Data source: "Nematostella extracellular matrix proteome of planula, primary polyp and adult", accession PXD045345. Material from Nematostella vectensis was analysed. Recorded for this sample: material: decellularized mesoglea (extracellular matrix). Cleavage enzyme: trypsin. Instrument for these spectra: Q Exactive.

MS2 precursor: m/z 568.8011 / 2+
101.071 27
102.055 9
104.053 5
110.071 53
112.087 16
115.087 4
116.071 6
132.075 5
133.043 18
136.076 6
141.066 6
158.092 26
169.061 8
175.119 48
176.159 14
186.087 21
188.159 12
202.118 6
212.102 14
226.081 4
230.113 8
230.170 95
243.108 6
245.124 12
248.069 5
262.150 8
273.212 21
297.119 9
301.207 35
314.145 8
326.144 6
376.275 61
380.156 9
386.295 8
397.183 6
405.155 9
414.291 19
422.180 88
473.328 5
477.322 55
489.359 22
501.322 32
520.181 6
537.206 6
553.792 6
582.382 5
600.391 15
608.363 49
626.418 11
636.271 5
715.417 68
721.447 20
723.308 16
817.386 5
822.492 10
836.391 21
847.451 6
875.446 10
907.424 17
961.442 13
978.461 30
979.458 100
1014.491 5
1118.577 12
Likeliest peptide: [TMT6plex]-ALSVDC[Carbamidomethyl]SR [99%]
Mods: a TMT 6/10/11-plex tag on the N-terminus and carbamidomethylation on C6
Formula: C43[13C]4H82N13[15N]O16S
Calculated mass: 1135.5858 Da
Mass error: +1.6 ppm
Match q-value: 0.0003
Protein: dCMP deaminase (NEMVEDRAFT_v1g198805, A7RLD8)
Species: Nematostella vectensis
Measured neutral mass: 1135.588 Da
Order taken from the database: none
Marked peaks: imm. R-NH3 = 112.087 | imm. C(cam) = 133.043 | y1-NH3 = 158.092 | y1 = 175.119 | intact tag = 230.170 | y2-NH3 = 245.124 | y2 = 262.150 | a1 = 273.212 | b1 = 301.207 | a2 = 386.295 | y3-NH3 = 405.155 | b2 = 414.291 | y3 = 422.180 | a3 = 473.328 | b3 = 501.322 | y4-NH3 = 520.181 | y4 = 537.206 | b4-H2O = 582.382 | b4 = 600.391 | y5 = 636.271 | b5 = 715.417 | y6 = 723.308 | y7 = 836.391 | a6 = 847.451 | b6 = 875.446